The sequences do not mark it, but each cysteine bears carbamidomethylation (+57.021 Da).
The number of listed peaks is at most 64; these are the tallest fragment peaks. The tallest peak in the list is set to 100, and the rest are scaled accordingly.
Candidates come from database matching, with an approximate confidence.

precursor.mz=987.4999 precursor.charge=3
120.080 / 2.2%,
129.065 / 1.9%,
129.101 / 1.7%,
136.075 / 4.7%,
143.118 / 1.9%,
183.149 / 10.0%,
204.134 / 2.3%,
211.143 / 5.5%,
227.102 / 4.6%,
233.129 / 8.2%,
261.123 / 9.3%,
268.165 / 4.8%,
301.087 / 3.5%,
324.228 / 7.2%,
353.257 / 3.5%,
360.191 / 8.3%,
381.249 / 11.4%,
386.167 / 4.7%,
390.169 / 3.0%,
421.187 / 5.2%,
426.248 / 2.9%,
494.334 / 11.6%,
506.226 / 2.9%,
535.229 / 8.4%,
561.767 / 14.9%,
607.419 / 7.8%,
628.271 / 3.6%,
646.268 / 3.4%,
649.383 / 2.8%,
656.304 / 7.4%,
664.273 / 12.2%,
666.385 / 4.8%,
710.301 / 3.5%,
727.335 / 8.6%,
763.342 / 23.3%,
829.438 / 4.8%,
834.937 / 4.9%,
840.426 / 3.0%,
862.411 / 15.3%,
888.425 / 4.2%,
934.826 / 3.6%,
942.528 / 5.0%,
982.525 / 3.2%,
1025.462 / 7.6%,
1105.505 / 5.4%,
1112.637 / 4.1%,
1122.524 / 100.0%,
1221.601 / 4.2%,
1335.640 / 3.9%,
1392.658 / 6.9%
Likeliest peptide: GLPIILNDYIAGQEAGNVPYVVENGCGK
Confidence: confident
Formula: C131H206N34O42S; Precursor mass error: +1.0 ppm; Share of listed intensity explained: 81%; Bonds covered: 15 of 27; Protein match: monogalactosyldiacylglycerol synthase (KIW84_060695, A0A9D4W2X5)
Ions assigned:
m/z 204.134: y2
m/z 421.187: y4
m/z 535.229: y5
m/z 664.273: y6
m/z 763.342: y7
m/z 862.411: y8
m/z 1122.524: y10
m/z 561.767: y10(2+)
m/z 1221.601: y11
m/z 1335.640: y12
m/z 1392.658: y13
m/z 268.165: b3
m/z 381.249: b4
m/z 494.334: b5
m/z 607.419: b6
m/z 1112.637: b10
m/z 129.101: y1-18
m/z 646.268: y6-18
m/z 1105.505: y10-17
m/z 982.525: b9-17
m/z 143.118: a2
m/z 353.257: a4
m/z 129.065: AG internal
m/z 183.149: LP-28 internal
m/z 211.143: LP internal
m/z 233.129: PY-28 internal
m/z 261.123: PY internal
m/z 324.228: LPI internal
m/z 360.191: VPY internal
m/z 386.167: AGQE internal
m/z 506.226: LNDY internal
m/z 666.385: PIILND internal
m/z 136.075: immonium Y

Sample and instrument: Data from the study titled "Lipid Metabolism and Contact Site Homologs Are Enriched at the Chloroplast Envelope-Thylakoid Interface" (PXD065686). Species sampled: Lathyrus oleraceus. Recorded for this sample: material: chloroplast membrane fraction; extract: sucrose gradient membrane fraction, in-gel tryptic digest. Proteolytic enzyme: trypsin. Note that the instrument was Orbitrap Eclipse.